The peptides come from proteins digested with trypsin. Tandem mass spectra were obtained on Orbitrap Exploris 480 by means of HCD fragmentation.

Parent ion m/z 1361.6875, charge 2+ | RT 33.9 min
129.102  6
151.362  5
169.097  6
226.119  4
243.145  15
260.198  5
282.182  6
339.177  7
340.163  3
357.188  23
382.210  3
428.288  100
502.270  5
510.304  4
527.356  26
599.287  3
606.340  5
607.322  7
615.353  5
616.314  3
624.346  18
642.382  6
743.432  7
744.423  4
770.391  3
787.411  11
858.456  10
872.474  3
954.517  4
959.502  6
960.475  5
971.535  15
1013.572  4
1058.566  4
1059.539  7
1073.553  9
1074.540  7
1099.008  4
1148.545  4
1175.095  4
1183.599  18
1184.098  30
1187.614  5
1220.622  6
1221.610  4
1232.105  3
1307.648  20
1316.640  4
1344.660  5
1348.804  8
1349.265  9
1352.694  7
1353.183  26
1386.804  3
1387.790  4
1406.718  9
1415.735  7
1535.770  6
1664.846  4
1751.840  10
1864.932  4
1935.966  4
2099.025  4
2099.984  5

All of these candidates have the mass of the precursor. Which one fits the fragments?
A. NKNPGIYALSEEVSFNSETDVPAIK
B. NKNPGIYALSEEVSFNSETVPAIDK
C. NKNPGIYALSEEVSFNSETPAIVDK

Select A (NKNPGIYALSEEVSFNSETDVPAIK).

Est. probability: 99%
Fragment annotation: [(260.198, "y2"), (428.288, "y4"), (527.356, "y5"), (642.382, "y6"), (743.432, "y7"), (872.474, "y8"), (959.502, "y9"), (1073.553, "y10"), (1220.622, "y11"), (1307.648, "y12"), (1406.718, "y13"), (1535.770, "y14"), (1751.840, "y16"), (1864.932, "y17"), (1935.966, "y18"), (2099.025, "y19"), (1183.599, "y22²⁺"), (243.145, "b2"), (357.188, "b3"), (624.346, "b6"), (787.411, "b7"), (858.456, "b8"), (971.535, "b9"), (1058.566, "b10"), (1187.614, "b11"), (1316.640, "b12"), (1415.735, "b13"), (1232.105, "b23²⁺"), (129.102, "y1-H2O"), (1175.095, "y22-NH3²⁺"), (226.119, "b2-NH3"), (339.177, "b3-H2O"), (340.163, "b3-NH3"), (606.340, "b6-H2O"), (607.322, "b6-NH3"), (770.391, "b7-NH3"), (954.517, "b9-NH3"), (1352.694, "precursor-H2O²⁺"), (1353.183, "precursor-NH3²⁺"), (169.097, "internal PA"), (282.182, "internal PAI"), (382.210, "internal NPGI"), (502.270, "internal PGIYA"), (615.353, "internal PGIYAL"), (1184.098, "y22²⁺ 13C")]